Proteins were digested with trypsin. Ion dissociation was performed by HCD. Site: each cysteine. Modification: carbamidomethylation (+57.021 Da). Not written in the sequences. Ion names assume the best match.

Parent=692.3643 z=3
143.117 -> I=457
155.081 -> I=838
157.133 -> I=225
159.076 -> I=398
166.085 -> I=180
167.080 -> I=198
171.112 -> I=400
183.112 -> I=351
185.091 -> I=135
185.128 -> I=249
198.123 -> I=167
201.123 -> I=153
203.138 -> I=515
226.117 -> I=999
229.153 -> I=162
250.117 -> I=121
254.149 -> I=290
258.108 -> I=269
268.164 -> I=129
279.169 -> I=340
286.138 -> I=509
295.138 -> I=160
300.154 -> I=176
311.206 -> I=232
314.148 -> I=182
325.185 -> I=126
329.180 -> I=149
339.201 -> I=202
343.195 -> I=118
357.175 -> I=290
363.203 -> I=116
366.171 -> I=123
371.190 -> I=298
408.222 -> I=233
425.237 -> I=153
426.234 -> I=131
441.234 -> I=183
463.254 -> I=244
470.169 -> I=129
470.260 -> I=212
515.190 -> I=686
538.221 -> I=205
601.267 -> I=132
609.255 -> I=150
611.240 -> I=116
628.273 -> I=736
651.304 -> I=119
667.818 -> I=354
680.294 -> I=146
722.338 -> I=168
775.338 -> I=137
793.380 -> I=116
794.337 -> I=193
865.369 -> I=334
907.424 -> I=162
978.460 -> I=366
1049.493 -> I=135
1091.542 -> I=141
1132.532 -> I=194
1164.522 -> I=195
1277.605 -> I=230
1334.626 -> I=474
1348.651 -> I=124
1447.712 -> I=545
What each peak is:
y2 203.14
b2 171.11
b3 286.14
b4 357.18
b5 470.26
b14 1334.63
b14 2+ 667.82
b15 1447.71
y2-H2O 185.13
a2 143.12
a4 329.18
internal PGA 226.12
internal ADA 258.11
internal LPG 268.16
internal DAL 300.15
internal LPGA 339.20
internal ALSA 343.20
internal ADAL 371.19
internal PGALS 426.23
Putative peptide: VADALANAAGHLDDLPGALSAL - fairly confident, 90%
Modifications: none
Precursor mass error: +0.8 ppm
Share of listed intensity explained: 39%
Bonds covered: 7 of 21
Neutral mass: 2074.071 Da